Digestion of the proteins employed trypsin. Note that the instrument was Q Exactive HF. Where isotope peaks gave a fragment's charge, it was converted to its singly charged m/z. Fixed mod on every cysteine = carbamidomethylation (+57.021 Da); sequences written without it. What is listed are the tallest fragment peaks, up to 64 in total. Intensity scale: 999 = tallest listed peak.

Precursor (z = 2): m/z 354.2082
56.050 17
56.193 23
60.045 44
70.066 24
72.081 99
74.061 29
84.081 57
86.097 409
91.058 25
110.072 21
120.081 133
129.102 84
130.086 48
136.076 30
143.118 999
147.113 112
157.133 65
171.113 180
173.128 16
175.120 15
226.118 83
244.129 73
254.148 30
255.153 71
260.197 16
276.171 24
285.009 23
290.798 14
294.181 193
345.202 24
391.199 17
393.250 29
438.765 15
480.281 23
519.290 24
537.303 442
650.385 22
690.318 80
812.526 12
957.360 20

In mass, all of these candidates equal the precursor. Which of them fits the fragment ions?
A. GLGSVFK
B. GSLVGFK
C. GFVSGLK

A. Matched fragment ions of the b and y series: 7 for A, 3 for B and 4 for C.

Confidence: secure
Peak identities: [(60.045, "S immonium"), (72.081, "V immonium"), (84.081, "K-NH3 immonium"), (86.097, "L/I immonium"), (120.081, "F immonium"), (129.102, "y(1)-H2O"), (130.086, "y(1)-NH3"), (143.118, "a(2)"), (147.113, "y(1)"), (171.113, "b(2)"), (226.118, "int. GSV-H2O"), (244.129, "int. GSV"), (276.171, "y(2)-H2O"), (294.181, "y(2)"), (345.202, "parent-H2O++"), (391.199, "int. GSVF"), (393.250, "y(3)"), (480.281, "y(4)"), (519.290, "y(5)-H2O"), (537.303, "y(5)"), (650.385, "y(6)")]